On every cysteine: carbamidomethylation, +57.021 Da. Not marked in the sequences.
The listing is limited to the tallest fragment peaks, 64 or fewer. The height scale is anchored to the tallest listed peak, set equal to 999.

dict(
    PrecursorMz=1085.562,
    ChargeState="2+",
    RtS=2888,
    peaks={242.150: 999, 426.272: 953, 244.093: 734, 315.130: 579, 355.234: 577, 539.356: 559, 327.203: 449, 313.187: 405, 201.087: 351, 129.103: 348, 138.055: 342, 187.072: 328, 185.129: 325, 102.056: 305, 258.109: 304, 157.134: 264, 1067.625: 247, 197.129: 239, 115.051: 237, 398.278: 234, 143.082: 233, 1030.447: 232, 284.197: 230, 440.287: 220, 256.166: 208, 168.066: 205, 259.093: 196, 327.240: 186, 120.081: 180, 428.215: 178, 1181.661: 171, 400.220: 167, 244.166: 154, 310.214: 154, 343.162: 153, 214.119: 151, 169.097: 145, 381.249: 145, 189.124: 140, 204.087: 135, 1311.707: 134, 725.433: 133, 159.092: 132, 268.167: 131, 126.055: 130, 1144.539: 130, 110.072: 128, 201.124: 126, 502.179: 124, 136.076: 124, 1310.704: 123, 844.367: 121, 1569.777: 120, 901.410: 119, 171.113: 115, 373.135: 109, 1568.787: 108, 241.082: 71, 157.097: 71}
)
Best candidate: AAVLALWDKVNEEEVGGEALG
How sure: 0.99
Modified residues: none | Molecular formula: C96H152N24O33 | Protein match: Hemoglobin subunit beta (HBB, P02062) | Location: 9-29 | Taxon: Equus caballus | Measured neutral mass: 2169.109 Da | Peptide ends: one end was not made by the enzyme | Stretches of unproven order: D8-V10, V15-A19, L20-G21
Peak assignments: immonium E = 102.056 | b2+ = 143.082 | immonium W = 159.092 | y2-H2O+ = 171.113 | y2+ = 189.124 | internal VGG = 214.119 | b3+ = 242.150 | internal GGE = 244.093 | internal GEA = 258.109 | internal AVL = 284.197 | internal GGEA = 315.130 | a4+ = 327.240 | internal VNE = 343.162 | b4+ = 355.234 | internal NEE = 373.135 | a5+ = 398.278 | b5+ = 426.272 | y5-H2O+ = 428.215 | internal NEEE = 502.179 | b6+ = 539.356 | b7+ = 725.433 | b10+ = 1067.625 | b11+ = 1181.661 | b12+ = 1310.704 | b12+ 13C = 1311.707 | b14+ = 1568.787 | b14+ 13C = 1569.777

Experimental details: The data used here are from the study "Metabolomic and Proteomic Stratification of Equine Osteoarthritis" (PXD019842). Sample organism: Equus caballus. Digestion enzyme: trypsin. Data were collected on Q Exactive.